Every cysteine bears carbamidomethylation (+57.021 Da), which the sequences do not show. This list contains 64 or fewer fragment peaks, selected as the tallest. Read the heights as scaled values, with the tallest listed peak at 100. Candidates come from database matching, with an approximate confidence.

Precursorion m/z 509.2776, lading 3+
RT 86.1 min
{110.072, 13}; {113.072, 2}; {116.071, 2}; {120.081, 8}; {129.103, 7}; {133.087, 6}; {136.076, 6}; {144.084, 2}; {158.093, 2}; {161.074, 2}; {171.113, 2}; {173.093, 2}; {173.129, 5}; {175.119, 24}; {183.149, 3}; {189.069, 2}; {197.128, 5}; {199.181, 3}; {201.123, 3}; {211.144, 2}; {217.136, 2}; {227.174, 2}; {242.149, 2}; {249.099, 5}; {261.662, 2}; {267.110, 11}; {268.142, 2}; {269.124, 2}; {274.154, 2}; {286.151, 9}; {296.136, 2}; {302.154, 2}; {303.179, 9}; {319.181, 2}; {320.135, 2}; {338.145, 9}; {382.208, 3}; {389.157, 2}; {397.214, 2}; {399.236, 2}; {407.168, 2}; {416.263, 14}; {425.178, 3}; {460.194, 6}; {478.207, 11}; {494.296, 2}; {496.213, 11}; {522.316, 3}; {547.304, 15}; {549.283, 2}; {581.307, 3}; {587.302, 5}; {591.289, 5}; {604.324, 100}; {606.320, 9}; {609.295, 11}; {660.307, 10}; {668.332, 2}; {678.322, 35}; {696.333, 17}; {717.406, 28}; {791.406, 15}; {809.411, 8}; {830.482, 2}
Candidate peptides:
1) EHASALSLLGMLQR [0.99]
Mods: none | Elemental formula: C65H112N20O20S | Monoisotopic mass: 1524.8082 Da | Cleavages seen: 12 of 13 | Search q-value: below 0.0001 | Source protein: DUF2760 domain-containing protein (MXAN_5321, Q1D1K2) | Protein positions: 83-96 | Taxon: Myxococcus xanthus
Identified fragments:
mz,ion
110.072,immonium H
158.093,y1-NH3
161.074,int. GM-CO
171.113,int. LG
173.129,int. LS-CO
175.119,y1
189.069,int. GM
199.181,int. LL-CO
201.123,int. LS
227.174,int. LL
242.149,int. LQ
249.099,b2-H2O
267.110,b2
274.154,y4^2+
286.151,y2-NH3
296.136,int. HAS
302.154,int. LGM
303.179,y2
320.135,b3-H2O
338.145,b3
399.236,y3-NH3
407.168,b4-H2O
416.263,y3
425.178,b4
478.207,b5-H2O
496.213,b5
547.304,y4
581.307,a6
587.302,y5-NH3
591.289,b6-H2O
604.324,y5
609.295,b6
668.332,a7
678.322,b7-H2O
696.333,b7
717.406,y6
791.406,b8-H2O
809.411,b8
830.482,y7

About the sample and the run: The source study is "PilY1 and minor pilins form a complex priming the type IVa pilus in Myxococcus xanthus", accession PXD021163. Derived from Myxococcus xanthus DK 1622. The sample: strain: DK1622 derivative. Enzyme used for proteolysis: trypsin. The instrument used was Q Exactive.